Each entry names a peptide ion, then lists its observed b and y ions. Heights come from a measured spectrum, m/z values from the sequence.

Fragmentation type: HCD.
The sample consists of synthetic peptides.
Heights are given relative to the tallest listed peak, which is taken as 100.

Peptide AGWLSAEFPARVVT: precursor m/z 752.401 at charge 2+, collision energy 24
120.066 2 y1
219.134 12 y2
315.145 98 b3
318.202 2 y3
428.229 38 b4
474.303 7 y4
515.261 20 b5
545.341 4 y5
586.298 16 b6
593.804 39 b11 2+
595.332 4 y11 2+
642.393 100 y6
643.338 64 b12 2+
688.372 7 y12 2+
692.872 49 b13 2+
715.341 26 b7
789.462 60 y7
862.409 25 b8
918.504 52 y8
959.462 1 b9
989.541 46 y9
1030.499 2 b10
1076.573 96 y10
1186.600 6 b11
1189.658 20 y11
1285.669 14 b12
1384.737 2 b13

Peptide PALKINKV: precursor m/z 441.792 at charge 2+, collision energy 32
118.086 29 y1
169.097 100 b2
246.181 23 y2
282.181 26 b3
301.205 4 y5 2+
357.747 4 y6 2+
360.224 29 y3
383.253 45 b7 2+
393.266 14 y7 2+
410.276 17 b4
473.308 25 y4
523.360 19 b5
601.403 38 y5
637.403 14 b6
714.487 45 y6
785.524 50 y7

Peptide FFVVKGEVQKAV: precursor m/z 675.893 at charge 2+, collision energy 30
118.086 6 y1
189.123 15 y2
295.144 100 b2
317.218 20 y3
394.213 64 b3
479.290 9 y9 2+
493.281 13 b4
528.824 19 y10 2+
581.835 8 b10 2+
602.358 9 y11 2+
617.353 41 b11 2+
730.409 22 y7
807.440 12 b7
858.504 22 y8
906.508 12 b8
957.573 25 y9
1034.567 21 b9
1056.641 13 y10

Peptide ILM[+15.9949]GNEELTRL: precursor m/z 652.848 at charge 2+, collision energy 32
227.175 25 b2
288.203 8 y2
374.211 9 b3
389.251 13 y3
502.335 18 y4
539.763 13 y9 2+
596.306 13 y10 2+
631.377 24 y5
760.420 20 y6
874.463 16 y7
931.484 100 y8
1078.520 44 y9
1191.604 4 y10

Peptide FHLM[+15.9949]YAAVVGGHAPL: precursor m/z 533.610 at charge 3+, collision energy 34
132.102 26 y1
229.155 42 y2
273.131 3 b4 2+
285.135 21 b2
300.192 11 y3
325.685 16 y7 2+
354.662 5 b5 2+
390.181 18 b6 2+
398.219 27 b3
425.699 8 b7 2+
437.251 5 y4
494.272 7 y5
545.254 41 b4
551.294 58 y6
650.362 47 y7
708.317 47 b5
749.430 11 y8
779.354 48 b6
820.468 8 y9
850.392 100 b7
949.460 30 b8

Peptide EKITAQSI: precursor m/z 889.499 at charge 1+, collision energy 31
258.145 49 b2
347.193 28 y3
371.229 100 b3
472.277 44 b4
519.277 33 y5
543.314 30 b5
632.361 21 y6
671.372 51 b6
758.404 44 b7

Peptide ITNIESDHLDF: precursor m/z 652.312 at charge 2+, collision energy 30
166.086 6 y1
215.139 100 b2
281.113 3 y2
329.182 25 b3
442.266 4 b4
531.256 13 y4
646.283 3 y5
733.315 15 y6
862.358 41 y7
910.427 5 b8
975.442 19 y8
1089.485 40 y9
1138.537 3 b10
1190.532 20 y10

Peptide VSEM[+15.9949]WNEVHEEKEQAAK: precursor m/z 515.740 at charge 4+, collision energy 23
147.113 1 y1
187.108 16 b2
316.150 2 b3
357.181 3 y9 3+
390.203 6 y10 3+
402.217 2 y7 2+
433.218 2 y11 3+
463.186 3 b4
466.738 1 y8 2+
471.232 5 y12 3+
533.258 13 y13 3+
535.267 12 y9 2+
582.270 25 y14 3+
584.801 6 y10 2+
625.284 35 y15 3+
649.323 8 y11 2+
654.295 100 y16 3+
706.344 8 y12 2+
799.384 15 y13 2+
872.902 8 y14 2+
892.351 3 b7

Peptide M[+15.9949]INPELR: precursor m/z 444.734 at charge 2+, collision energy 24
175.119 8 y1
257.653 4 y4 2+
261.127 36 b2
288.203 18 y2
314.674 3 y5 2+
375.170 23 b3
417.246 2 y3
514.298 75 y4
601.265 1 b5
628.341 100 y5
741.425 9 y6

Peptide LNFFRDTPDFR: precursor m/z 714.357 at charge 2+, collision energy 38
175.119 14 y1
228.134 12 b2
322.187 100 y2
375.203 5 b3
534.267 3 y4
635.315 8 y5
678.372 3 b5
750.342 4 y6
793.399 8 b6
894.447 2 b7
1106.526 31 b9

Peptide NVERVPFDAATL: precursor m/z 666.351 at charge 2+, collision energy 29
132.102 15 y1
214.119 21 b2
233.150 99 y2
304.187 5 y3
343.161 2 b3
348.195 3 b6 2+
421.730 2 b7 2+
479.243 41 b8 2+
499.262 16 b4
514.762 91 b9 2+
550.280 30 b10 2+
598.331 46 b5
600.804 29 b11 2+
695.383 2 b6
734.372 9 y7
833.440 1 y8
842.452 12 b7
957.479 50 b8
989.541 2 y9
1028.516 48 b9
1099.553 100 b10
1118.584 12 y10
1200.601 6 b11